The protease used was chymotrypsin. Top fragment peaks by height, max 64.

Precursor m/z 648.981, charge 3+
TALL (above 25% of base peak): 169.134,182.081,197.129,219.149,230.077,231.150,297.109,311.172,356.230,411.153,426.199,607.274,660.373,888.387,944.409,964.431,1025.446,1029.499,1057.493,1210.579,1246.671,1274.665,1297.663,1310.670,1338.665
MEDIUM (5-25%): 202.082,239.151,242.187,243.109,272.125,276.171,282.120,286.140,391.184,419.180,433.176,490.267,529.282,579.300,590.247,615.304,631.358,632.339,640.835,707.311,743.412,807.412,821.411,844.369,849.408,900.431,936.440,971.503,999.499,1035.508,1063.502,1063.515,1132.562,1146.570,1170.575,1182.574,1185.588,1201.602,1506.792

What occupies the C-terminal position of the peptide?
It is tyrosine (Y).

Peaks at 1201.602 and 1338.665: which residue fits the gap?
The gap comes to 137.063. The residue that fits is histidine (H), residue mass 137.059.

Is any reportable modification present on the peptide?
Yes, oxidation on M7.

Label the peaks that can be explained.
182.081 y1+ +Y; 297.109 y2+ +D; 411.153 y3+ +N; 607.274 y5+ +PV; 888.387 y8+ +SGH; 1025.446 y9+ +H; 276.171 b2+ +KF; 490.267 b4+ +VD; 660.373 b6+ +GL; 807.412 b7+ +M(ox); 529.282 b9++ +IH; 1201.602 b11+ +SG; 1338.665 b12+ +H; 590.247 y5-NH3+; 743.412 b7-CH4SO+; 1274.665 b12-CH4SO+; 1310.670 a12+; 272.125 VDG internal; 282.120 HSG internal; 286.140 DGL internal; 311.172 PVN internal; 419.180 HSGH internal; 426.199 PVND internal; 433.176 DGLM(ox) internal

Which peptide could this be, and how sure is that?
1) KFVDGLM(ox)IHSGHPVNDY - 0.99

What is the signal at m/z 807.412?
Peak m/z 807.412 -> b7+: the first 7 residues (KFVDGLM), charge 1+.

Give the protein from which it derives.
Small ribosomal subunit protein uS3 (rps-3, P48152), residues 153 to 169.